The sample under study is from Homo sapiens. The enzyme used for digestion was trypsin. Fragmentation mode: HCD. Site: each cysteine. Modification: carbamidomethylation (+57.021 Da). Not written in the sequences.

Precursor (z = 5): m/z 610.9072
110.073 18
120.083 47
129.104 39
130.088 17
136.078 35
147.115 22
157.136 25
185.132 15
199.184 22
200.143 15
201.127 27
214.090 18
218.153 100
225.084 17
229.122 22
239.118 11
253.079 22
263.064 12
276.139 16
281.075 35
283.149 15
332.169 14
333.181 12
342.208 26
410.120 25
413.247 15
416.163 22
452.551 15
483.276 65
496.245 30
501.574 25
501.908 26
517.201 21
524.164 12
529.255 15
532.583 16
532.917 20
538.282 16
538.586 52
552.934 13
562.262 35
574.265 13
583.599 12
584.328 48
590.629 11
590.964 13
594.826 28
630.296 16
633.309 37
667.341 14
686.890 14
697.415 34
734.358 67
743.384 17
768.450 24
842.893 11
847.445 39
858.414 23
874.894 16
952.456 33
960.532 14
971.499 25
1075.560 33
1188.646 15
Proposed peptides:
1) CHENSPRKEVYFMAIIDILTHYDAK (0.90)
Theoretical neutral mass: 3049.4790 Da; Precursor error: +6.8 ppm; Backbone bonds with an ion: 11 of 24; Species: Homo sapiens; Neutral mass: 3049.500 Da; Order taken from the database: C1-M13, A14-I15
Peak annotations: y1 +K = 147.115, y2 +A = 218.153, y3 +D = 333.181, y4 +Y = 496.245, y5 +H = 633.309, y6 +T = 734.358, y7 +L = 847.445, y8 +I = 960.532, y9 +D = 1075.560, y9^2 = 538.282, y10 +I = 1188.646, y10^2 = 594.826, y12^2 +AI = 686.890, y1-18 = 129.104, y1-17 = 130.088, y2-18 = 200.143, y2-17 = 201.127, b4-17 = 524.164, IID internal = 342.208, AIID internal = 413.247, HYD internal = 416.163, imm(H) = 110.073, imm(F) = 120.083, imm(Y) = 136.078